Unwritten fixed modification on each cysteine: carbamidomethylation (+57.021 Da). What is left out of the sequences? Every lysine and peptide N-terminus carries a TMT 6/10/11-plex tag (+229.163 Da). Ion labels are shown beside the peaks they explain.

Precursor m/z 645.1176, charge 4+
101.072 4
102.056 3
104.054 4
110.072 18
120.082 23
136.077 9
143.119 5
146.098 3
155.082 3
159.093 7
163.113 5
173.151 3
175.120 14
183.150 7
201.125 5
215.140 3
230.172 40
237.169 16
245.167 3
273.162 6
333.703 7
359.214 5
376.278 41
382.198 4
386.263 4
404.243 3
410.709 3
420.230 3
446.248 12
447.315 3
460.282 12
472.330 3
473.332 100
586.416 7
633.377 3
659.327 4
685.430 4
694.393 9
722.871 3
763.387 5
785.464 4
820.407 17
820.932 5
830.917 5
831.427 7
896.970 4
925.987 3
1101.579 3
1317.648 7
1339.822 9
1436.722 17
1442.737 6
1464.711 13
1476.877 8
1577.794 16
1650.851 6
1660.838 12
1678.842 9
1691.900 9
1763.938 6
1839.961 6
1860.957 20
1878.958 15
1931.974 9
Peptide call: no confident match

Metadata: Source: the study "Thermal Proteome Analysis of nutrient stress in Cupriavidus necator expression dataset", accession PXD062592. Taxonomy: Cupriavidus necator H16. Sample details: strain: H16; material: cells. Protease for the digest: trypsin. Measurements were performed with Q Exactive as the instrument. Fragment m/z values are singly charged equivalents where a charge could be assigned, and as recorded otherwise.